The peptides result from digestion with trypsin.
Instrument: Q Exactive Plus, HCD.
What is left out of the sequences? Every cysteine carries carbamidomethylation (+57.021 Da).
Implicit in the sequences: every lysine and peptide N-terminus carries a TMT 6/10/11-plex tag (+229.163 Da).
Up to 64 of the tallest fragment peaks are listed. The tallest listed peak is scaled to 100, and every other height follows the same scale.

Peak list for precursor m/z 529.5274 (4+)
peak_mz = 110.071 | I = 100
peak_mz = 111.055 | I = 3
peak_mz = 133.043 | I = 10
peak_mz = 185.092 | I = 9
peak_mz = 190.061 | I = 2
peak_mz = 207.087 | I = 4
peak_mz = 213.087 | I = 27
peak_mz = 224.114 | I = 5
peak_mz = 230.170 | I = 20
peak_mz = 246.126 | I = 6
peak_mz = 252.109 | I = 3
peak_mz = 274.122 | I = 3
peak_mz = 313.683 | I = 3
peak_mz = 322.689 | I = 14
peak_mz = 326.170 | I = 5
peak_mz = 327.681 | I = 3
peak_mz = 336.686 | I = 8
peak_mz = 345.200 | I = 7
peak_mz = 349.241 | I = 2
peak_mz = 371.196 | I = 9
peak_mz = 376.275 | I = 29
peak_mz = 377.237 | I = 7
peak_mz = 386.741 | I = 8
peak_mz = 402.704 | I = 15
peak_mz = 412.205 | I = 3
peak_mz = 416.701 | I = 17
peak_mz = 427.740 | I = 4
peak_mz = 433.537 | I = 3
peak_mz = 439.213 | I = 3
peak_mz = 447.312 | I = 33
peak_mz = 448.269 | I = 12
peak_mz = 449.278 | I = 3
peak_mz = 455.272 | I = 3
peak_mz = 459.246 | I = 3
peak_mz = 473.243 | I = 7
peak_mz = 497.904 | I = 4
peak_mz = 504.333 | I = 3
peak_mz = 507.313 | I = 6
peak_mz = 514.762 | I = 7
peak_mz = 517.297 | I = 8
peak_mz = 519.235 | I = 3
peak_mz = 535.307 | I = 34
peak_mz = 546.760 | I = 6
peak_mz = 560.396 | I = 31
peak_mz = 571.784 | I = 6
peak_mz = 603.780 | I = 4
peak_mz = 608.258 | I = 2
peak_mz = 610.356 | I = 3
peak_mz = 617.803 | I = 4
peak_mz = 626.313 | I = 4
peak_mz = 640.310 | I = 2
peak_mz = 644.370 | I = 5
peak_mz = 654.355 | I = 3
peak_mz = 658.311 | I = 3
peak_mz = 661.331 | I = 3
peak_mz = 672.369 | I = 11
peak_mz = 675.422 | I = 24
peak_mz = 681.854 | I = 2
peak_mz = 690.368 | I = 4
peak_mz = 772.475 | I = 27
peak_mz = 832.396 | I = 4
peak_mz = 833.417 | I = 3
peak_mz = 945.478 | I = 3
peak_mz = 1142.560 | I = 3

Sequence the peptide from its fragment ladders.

The precursor is at m/z 529.5274, its charge is 4+, and its neutral mass is 2114.080 Da.

Reading the y ions from the C-terminus, with water plus a proton (19.018) as the start:
y1 376.275: +357.257 = K(+229.16)
y2 447.312: +71.037 = A
y3 560.396: +113.084 = L/I
y4 675.422: +115.026 = D
y5 772.475: +97.053 = P
From the final y ion to the whole peptide (MH+): 1342.61 = a gap, left open

b ions: N-terminus first, starting mass one proton (1.007):
b1 377.237: +376.230 = F with the terminal +229.16
b3 535.307: +158.070 = a gap, perhaps A + S, or G + T
b4 672.369: +137.062 = H
b5 832.396: +160.027 = C(+57.02)
b6 945.478: +113.082 = L/I

Joining the ladders at b 945.478 and y 772.475: 398.14 = a gap, left open

Partial sequence: F{158.070}HCL{398.14}PDLAK. Read L as L or I.

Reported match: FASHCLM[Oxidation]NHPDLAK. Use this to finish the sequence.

158.070: AS, 158.069 by calculation
398.14: M[Oxidation]NH, 398.137 by calculation
Whole peptide: calculated 2114.081 Da, measured 2114.080.

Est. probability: 99%
Peaks accounted for: 110.071 imm H | 133.043 imm C(cam) | 185.092 internal-PD-28 | 213.087 internal-PD | 224.114 internal-NH-28 | 230.170 whole tag | 246.126 internal-CL-28 | 252.109 internal-NH | 274.122 internal-CL | 326.170 internal-PDL | 327.681 b4-18^2 | 336.686 b4^2 | 349.241 a1 | 376.275 y1 | 377.237 b1 | 386.741 y5^2 | 416.701 b5^2 | 447.312 y2 | 455.272 y6^2 | 473.243 b6^2 | 507.313 a3 | 517.297 b3-18 | 519.235 b11^3 | 535.307 b3 | 546.760 b7^2 | 560.396 y3 | 603.780 b8^2 | 644.370 a4 | 654.355 b4-18 | 672.369 b4 | 675.422 y4 | 772.475 y5 | 832.396 b5 | 945.478 b6 | 1142.560 b8-64